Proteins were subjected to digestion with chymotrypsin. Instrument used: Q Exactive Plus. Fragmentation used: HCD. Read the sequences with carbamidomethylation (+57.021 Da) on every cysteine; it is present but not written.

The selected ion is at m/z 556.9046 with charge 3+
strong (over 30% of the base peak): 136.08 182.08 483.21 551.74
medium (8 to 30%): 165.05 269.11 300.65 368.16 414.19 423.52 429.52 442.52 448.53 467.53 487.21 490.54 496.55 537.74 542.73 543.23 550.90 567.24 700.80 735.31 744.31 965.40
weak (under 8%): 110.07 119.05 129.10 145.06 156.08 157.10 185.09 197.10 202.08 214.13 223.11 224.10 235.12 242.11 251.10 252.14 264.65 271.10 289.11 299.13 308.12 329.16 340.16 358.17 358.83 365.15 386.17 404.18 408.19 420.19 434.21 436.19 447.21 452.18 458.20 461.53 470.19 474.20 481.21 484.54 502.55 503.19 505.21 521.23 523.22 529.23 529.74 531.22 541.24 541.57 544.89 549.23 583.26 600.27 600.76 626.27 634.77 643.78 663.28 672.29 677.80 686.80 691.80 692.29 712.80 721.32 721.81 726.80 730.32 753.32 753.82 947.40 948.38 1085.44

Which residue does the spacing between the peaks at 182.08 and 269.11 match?
Subtraction gives 87.03, which matches the residue mass of serine (S) (87.03).

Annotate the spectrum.
182.08 y1 +Y | 269.11 y2 +S | 470.19 y5 +SGG | 567.24 y6 +P | 214.13 b2 +GR | 329.16 b3 +D | 300.65 b5^2 +RD | 965.40 b8 +YSD | 483.21 b8^2 | 551.74 b9^2 +H | 643.78 b11^2 +PS | 672.29 b12^2 +G | 700.80 b13^2 +G | 744.31 b14^2 +S | 251.10 y2-H2O | 308.12 y3-H2O | 365.15 y4-H2O | 549.23 y6-H2O | 197.10 b2-NH3 | 156.08 b3-H2O^2 | 583.26 b5-NH3 | 947.40 b8-H2O | 948.38 b8-NH3 | 474.20 b8-H2O^2 | 1085.44 b9-NH3 | 542.73 b9-H2O^2 | 543.23 b9-NH3^2 | 634.77 b11-H2O^2 | 663.28 b12-H2O^2 | 691.80 b13-H2O^2 | 692.29 b13-NH3^2 | 735.31 b14-H2O^2 | 550.90 precursor-H2O^3 | 145.06 int. SG | 157.10 int. PS-CO | 185.09 int. PS | 202.08 int. SGG | 224.10 int. PSG-H2O | 235.12 int. HP | 242.11 int. PSG | 289.11 int. SGGS | 299.13 int. PSGG | 386.17 int. PSGGS | 503.19 int. YSDH | 110.07 immonium H | 136.08 immonium Y

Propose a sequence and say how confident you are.
GRDRDYSDHPSGGSY 0.99

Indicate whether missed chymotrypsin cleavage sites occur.
The peptide has 1, after Y6.

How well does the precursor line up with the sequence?
The error is -0.3 ppm relative to the theoretical m/z of 556.9048.

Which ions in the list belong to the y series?
y1, y2, y5 and y6.

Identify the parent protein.
RNA-binding motif protein, X chromosome (RBMX, P38159), residues 267 to 281 (not unique: other genes encoding it, 1).